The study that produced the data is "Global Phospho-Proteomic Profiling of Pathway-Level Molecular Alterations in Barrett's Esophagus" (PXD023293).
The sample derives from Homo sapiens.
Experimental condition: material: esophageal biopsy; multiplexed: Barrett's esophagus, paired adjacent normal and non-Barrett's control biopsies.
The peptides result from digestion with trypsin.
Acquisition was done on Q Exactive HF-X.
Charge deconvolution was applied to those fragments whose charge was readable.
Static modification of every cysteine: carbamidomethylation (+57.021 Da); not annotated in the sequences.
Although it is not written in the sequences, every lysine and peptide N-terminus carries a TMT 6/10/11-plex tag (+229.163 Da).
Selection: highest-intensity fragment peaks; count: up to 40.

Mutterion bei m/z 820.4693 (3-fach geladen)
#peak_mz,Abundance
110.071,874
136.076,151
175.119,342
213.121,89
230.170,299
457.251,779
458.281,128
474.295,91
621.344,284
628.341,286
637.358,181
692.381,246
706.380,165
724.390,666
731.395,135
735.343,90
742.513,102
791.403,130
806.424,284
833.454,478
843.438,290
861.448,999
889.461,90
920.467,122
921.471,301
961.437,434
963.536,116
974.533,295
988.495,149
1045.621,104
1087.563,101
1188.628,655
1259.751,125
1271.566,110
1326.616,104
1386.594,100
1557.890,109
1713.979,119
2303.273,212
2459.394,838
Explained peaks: y1 175.119, y4 742.513, y7 1045.621, y9 1259.751, b4 731.395, b6 988.495, b7 1087.563, precursor 2459.394, whole tag 230.170
Potential peptides:
1) MQLEEQVLTISSEIPKR: 0.90
Theoretical neutral mass: 2458.3871 Da | Precursor mass error: -0.4 ppm | Intensity explained: 20% | Protein match: RAD50-interacting protein 1 (RINT1, Q6NUQ1) | Protein positions: 86-102 | Protein's organism: Homo sapiens | Order taken from the database: M1-E4, E5-Q6, T9-I10, S11-E13, I14-K16